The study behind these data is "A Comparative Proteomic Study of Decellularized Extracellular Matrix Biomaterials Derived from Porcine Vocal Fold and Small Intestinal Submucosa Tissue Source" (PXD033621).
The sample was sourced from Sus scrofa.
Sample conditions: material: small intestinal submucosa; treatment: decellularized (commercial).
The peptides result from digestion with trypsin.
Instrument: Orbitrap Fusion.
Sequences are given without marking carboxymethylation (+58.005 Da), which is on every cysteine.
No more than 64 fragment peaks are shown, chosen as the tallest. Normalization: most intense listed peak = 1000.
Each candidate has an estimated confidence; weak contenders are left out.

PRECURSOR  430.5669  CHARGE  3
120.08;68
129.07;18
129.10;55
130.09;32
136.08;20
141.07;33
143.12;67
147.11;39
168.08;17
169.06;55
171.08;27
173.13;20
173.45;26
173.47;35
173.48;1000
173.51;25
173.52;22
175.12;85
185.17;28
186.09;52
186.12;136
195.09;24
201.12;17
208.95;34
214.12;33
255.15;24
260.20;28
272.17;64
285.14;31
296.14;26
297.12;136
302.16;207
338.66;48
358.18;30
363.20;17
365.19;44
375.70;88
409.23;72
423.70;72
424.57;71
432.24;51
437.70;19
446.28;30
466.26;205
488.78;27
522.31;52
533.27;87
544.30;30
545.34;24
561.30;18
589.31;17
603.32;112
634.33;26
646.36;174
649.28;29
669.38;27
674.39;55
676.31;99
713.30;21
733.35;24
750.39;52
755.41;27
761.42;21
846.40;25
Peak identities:
120.08,imm(F)
168.08,b2-H2O
169.06,b2-NH3
175.12,y1
186.09,b2
255.15,y2-NH3
272.17,y2
296.14,b3-H2O
297.12,b3-NH3
302.16,y5²⁺
375.70,y6²⁺
424.57,p-H2O³⁺
432.24,y7²⁺
466.26,y4
488.78,y8²⁺
522.31,b5-H2O
544.30,y9-NH3²⁺
603.32,y5
669.38,b6-H2O
733.35,y6-NH3
750.39,y6
Proposed peptide: QGQLLFHGHPR (almost certain, 99%)
Chemical formula: C58H88N20O14 | Theoretical neutral mass: 1288.6789 Da | Precursor error: -0.0 ppm | Matched intensity: 35% | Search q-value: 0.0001 | Measured neutral mass: 1288.679 Da